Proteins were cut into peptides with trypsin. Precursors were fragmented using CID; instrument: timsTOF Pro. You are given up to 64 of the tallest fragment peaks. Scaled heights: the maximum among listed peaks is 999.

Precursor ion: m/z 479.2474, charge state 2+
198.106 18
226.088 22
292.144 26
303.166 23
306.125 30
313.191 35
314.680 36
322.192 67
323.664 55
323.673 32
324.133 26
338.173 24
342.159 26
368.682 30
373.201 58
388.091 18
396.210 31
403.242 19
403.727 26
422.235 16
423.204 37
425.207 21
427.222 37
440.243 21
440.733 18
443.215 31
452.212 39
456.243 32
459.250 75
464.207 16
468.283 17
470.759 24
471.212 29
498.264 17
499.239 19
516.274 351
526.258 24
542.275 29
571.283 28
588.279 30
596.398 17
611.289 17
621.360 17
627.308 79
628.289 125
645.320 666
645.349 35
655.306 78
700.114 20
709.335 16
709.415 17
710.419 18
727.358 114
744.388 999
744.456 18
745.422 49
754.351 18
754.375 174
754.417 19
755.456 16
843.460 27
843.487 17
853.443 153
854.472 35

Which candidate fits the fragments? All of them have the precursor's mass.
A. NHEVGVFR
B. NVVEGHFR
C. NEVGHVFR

B; NVVEGHFR. Matched fragment ions of the b and y series: 3 for A, 8 for B and 3 for C.

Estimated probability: 0.99
Peak assignments: 306.125 = EGH-H2O internal | 313.191 = b3+ | 322.192 = y2+ | 324.133 = EGH internal | 342.159 = GHF internal | 422.235 = y7++ | 423.204 = VEGH internal | 425.207 = b4-NH3+ | 459.250 = y3+ | 498.264 = y4-H2O+ | 516.274 = y4+ | 627.308 = y5-H2O+ | 628.289 = y5-NH3+ | 645.320 = y5+ | 727.358 = y6-NH3+ | 744.388 = y6+ | 843.460 = y7+